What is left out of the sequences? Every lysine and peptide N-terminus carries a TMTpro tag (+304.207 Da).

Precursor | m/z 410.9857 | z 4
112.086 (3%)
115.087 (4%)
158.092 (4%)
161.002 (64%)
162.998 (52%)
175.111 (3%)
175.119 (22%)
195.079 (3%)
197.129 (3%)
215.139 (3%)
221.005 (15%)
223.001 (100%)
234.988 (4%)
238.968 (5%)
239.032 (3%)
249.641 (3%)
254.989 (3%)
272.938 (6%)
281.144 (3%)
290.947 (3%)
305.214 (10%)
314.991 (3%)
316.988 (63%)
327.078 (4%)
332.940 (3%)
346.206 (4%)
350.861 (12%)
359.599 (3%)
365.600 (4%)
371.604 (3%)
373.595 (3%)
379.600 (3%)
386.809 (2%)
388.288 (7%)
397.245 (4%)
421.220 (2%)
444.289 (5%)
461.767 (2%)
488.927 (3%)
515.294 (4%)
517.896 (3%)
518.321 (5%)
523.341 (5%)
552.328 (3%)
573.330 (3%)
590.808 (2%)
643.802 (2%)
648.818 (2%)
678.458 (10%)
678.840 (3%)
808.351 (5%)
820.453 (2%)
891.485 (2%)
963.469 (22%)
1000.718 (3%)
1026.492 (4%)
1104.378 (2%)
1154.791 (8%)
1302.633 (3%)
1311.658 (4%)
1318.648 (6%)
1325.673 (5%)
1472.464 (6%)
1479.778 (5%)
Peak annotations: y1 +R = 175.119; y3 +AK = 678.458; y4++ +D = 397.245; y5++ +E = 461.767; y7++ +EE = 590.808; b5 = 963.469; y1-NH3 = 158.092; b2-NH3 = 573.330; immonium R-NH3 = 112.086; cleaved tag = 305.214
Interpretation: REEEDAKR
Conf.: strong
Elemental formula: C56[13C]14H119N17[15N]4O23
Monoisotopic mass: 1639.9139 Da
Share of listed intensity explained: 15%
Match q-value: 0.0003
From protein: Troponin T, fast skeletal muscle (Tnnt3, Q9QZ47)
Protein positions: 142-149
Species: Mus musculus
Neutral mass: 1639.914 Da
Residues whose order the peaks leave open: A6-K7

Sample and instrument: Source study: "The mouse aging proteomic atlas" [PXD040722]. The sample analysed here came from Mus musculus. Sample conditions: strain: C57BL/6J; genotype: wild type; mixed in run: ages 6, 15, 24 and 30 months. The peptides come from proteins digested with trypsin. Instrument = Orbitrap Fusion Lumos.